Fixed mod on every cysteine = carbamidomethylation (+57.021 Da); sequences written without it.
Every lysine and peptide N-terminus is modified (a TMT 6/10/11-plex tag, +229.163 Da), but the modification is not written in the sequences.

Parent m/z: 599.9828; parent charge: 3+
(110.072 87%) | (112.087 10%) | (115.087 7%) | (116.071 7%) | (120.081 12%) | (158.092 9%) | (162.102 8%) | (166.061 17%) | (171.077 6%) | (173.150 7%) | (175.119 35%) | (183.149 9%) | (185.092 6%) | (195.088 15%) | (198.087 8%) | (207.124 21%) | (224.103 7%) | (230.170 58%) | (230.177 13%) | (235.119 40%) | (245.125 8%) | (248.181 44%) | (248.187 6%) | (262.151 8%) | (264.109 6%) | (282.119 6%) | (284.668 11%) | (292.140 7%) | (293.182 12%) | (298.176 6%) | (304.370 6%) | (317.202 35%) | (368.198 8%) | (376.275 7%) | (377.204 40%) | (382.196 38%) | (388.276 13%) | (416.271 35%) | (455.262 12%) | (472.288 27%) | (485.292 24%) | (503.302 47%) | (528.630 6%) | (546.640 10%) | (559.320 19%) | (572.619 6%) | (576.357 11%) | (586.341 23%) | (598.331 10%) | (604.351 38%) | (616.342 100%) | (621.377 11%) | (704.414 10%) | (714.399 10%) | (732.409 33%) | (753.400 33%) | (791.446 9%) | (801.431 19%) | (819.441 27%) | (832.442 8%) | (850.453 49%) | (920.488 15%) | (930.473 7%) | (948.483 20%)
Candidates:
1) SVSTQSEPHGSPISR: high
Modifications: only the fixed ones | Elemental formula: C72[13C]4H125N22[15N]O27 | Precursor mass error: +2.6 ppm | Matched intensity: 80% | Bond coverage: 13 of 14 | Stretches of unproven order: P12-I13
Interpreted peaks:
(110.072 87%) immonium H | (112.087 10%) immonium R-NH3 | (115.087 7%) n/a | (116.071 7%) n/a | (120.081 12%) n/a | (158.092 9%) y1-NH3 | (162.102 8%) n/a | (166.061 17%) n/a | (171.077 6%) n/a | (173.150 7%) n/a | (175.119 35%) y1 | (183.149 9%) n/a | (185.092 6%) internal SP | (195.088 15%) internal HG | (198.087 8%) n/a | (207.124 21%) internal PH-CO | (224.103 7%) n/a | (230.170 58%) tag ion | (230.177 13%) n/a | (235.119 40%) internal PH | (245.125 8%) y2-NH3 | (248.181 44%) n/a | (248.187 6%) n/a | (262.151 8%) y2 | (264.109 6%) internal HGS-H2O | (282.119 6%) internal HGS | (284.668 11%) n/a | (292.140 7%) internal PHG | (293.182 12%) n/a | (298.176 6%) internal SPI | (304.370 6%) n/a | (317.202 35%) b1 | (368.198 8%) y7-H2O++ | (376.275 7%) n/a | (377.204 40%) y7++ | (382.196 38%) n/a | (388.276 13%) a2 | (416.271 35%) b2 | (455.262 12%) y4-NH3 | (472.288 27%) y4 | (485.292 24%) b3-H2O | (503.302 47%) b3 | (528.630 6%) n/a | (546.640 10%) n/a | (559.320 19%) y5 | (572.619 6%) n/a | (576.357 11%) a4 | (586.341 23%) b4-H2O | (598.331 10%) y6-H2O | (604.351 38%) b4 | (616.342 100%) y6 | (621.377 11%) n/a | (704.414 10%) a5 | (714.399 10%) b5-H2O | (732.409 33%) b5 | (753.400 33%) y7 | (791.446 9%) a6 | (801.431 19%) b6-H2O | (819.441 27%) b6 | (832.442 8%) y8-H2O | (850.453 49%) y8 | (920.488 15%) a7 | (930.473 7%) b7-H2O | (948.483 20%) b7

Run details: The sample was obtained from Homo sapiens. Experimental condition: run type: fraction series; material: cells; fraction: 8. The proteins underwent trypsin digestion. Spectra from Q Exactive HF, fragmentation method HCD.